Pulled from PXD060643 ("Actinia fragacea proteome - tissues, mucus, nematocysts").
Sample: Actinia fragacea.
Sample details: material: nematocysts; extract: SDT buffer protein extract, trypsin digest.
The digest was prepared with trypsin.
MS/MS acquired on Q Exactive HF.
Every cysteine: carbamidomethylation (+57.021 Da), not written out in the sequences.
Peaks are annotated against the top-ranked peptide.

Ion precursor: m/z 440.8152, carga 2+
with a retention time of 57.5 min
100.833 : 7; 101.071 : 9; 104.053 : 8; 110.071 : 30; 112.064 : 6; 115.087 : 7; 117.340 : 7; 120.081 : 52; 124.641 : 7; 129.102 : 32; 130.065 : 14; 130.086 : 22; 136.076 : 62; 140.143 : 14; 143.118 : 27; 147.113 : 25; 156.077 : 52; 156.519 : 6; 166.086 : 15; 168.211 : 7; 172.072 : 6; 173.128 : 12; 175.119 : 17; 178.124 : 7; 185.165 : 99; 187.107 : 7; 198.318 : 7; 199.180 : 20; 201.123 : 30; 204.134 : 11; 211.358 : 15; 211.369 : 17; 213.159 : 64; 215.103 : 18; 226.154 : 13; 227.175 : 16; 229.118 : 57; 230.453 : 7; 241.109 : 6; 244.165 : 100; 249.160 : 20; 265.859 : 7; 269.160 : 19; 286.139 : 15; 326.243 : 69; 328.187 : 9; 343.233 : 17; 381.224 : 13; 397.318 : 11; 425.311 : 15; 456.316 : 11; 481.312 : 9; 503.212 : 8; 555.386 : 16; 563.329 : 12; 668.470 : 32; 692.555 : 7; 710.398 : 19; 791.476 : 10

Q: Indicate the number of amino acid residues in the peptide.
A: Number of residues: 8.

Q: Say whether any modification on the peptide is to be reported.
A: No, none to report.

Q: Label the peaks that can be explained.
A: y1+ +K = 147.113 | y2+ +P = 244.165 | y3+ +V = 343.233 | y4+ +L = 456.316 | y5+ +V = 555.386 | y6+ +L = 668.470 | b2+ +VL = 213.159 | b3+ +L = 326.243 | b4+ +V = 425.311 | y1-H2O+ = 129.102 | y1-NH3+ = 130.086 | y2-H2O+ = 226.154 | a2+ = 185.165 | a4+ = 397.318

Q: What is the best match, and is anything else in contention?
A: VLLVLVPK (secure, 99%)

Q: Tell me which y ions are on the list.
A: y1, y2, y3, y4, y5 and y6.

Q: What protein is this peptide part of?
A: DNA polymerase delta subunit 2 (LOC116288726, A0A6P8HFQ8, Actinia tenebrosa), residues 437 to 444.

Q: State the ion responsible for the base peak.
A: m/z 244.165 = y2+; the last 2 residues (PK), charge 1+.

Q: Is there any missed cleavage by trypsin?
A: None.